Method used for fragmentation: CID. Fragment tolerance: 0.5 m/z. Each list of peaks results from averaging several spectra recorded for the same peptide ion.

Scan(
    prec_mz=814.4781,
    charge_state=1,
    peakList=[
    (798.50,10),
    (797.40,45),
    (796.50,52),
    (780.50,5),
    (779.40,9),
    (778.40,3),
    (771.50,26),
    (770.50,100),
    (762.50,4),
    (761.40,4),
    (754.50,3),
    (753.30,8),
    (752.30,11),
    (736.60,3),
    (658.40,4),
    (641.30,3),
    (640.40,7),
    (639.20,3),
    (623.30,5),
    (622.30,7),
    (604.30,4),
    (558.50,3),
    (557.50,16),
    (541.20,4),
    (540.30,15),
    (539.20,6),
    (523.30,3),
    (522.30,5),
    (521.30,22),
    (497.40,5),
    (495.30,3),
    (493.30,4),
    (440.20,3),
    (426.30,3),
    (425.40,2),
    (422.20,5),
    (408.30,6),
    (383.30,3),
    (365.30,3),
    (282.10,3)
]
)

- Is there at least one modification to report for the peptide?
  No, nothing to report.

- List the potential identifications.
  VGTPAITR
Estimated confidence: high

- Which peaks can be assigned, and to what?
  521.30 is b6-18; 522.30 is b6-18 M+1; 540.30 is y5-17; 541.20 is y5-17 M+1; 557.50 is y5; 558.50 is y5 M+1; 796.50 is precursor-18

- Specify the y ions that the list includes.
  y5.